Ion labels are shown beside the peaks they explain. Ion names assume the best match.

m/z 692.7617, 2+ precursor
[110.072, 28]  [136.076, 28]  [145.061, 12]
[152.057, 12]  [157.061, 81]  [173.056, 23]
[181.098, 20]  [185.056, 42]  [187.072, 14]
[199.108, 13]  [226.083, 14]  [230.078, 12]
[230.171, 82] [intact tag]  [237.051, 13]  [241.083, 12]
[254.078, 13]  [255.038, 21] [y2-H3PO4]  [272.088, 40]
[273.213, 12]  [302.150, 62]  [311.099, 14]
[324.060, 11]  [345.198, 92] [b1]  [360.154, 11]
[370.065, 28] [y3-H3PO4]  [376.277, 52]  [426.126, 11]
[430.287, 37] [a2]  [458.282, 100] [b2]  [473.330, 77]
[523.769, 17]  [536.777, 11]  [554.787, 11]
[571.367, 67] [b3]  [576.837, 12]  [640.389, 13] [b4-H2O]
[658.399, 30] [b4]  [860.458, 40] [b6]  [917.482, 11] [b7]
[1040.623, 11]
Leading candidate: (tmt)-DIISSDGDS(ph)S(ph) [99%]
Matched intensity: 43% | Backbone bonds with an ion: 6 of 9 | Residues the ladder does not order: S5-D6, D8-S10

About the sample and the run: Source organism: Mus musculus. Recorded for this sample: strain: C57BL/6J; material: pancreatic islets.